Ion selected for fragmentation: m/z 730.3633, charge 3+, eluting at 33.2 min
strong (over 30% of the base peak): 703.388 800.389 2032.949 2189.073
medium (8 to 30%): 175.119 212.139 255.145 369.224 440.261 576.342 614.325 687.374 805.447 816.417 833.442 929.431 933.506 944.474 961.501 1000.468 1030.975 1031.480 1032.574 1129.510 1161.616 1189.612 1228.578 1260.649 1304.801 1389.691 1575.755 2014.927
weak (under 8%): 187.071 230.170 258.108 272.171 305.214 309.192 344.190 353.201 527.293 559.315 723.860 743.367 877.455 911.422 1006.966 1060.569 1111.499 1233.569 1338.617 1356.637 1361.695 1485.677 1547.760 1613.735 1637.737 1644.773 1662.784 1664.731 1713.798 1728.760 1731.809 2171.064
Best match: [+304.2071]-RDQEQVEAEGESSAPPR
Confidence: 0.99
Formula: C83[13C]7H146N26[15N]2O35; Calculated mass: 2188.0681 Da; Matched intensity: 65%; Bond coverage: 16 of 16; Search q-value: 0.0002; From protein: DET1- and DDB1-associated protein 1 (Dda1, Q9D9Z5); Position in protein: 72-88; Organism: Mus musculus; Precursor neutral mass: 2188.068 Da
Marked peaks: 175.119: y1+ +R | 272.171: y2+ +P | 369.224: y3+ +P | 440.261: y4+ +A | 527.293: y5+ +S | 614.325: y6+ +S | 743.367: y7+ +E | 800.389: y8+ +G | 929.431: y9+ +E | 1000.468: y10+ +A | 1129.510: y11+ +E | 1228.578: y12+ +V | 1356.637: y13+ +Q | 1485.677: y14+ +E | 1613.735: y15+ +Q | 1728.760: y16+ +D | 576.342: b2+ +[+304.2071]-RD | 833.442: b4+ +QE | 961.501: b5+ +Q | 1060.569: b6+ +V | 1189.612: b7+ +E | 1260.649: b8+ +A | 1389.691: b9+ +E | 723.860: b10++ +G | 1575.755: b11+ +E | 1662.784: b12+ +S | 255.145: y2-NH3+ | 911.422: y9-H2O+ | 1111.499: y11-H2O+ | 1338.617: y13-H2O+ | 559.315: b2-NH3+ | 687.374: b3-NH3+ | 344.190: b3-NH3++ | 816.417: b4-NH3+ | 944.474: b5-NH3+ | 1644.773: b12-H2O+ | 1731.809: b13-H2O+ | 805.447: a4+ | 933.506: a5+ | 1032.574: a6+ | 1161.616: a7+ | 1361.695: a9+ | 1547.760: a11+ | 2189.073: p+ | 187.071: EG internal | 258.108: QE internal | 305.214: cleaved tag

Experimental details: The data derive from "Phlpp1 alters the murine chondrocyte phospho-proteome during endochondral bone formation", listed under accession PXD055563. Sample from Mus musculus. Sample conditions: material: chondrocytes; extract: total protein (unenriched); fraction: 01. Cleaved with trypsin. Spectra from Orbitrap Fusion Lumos.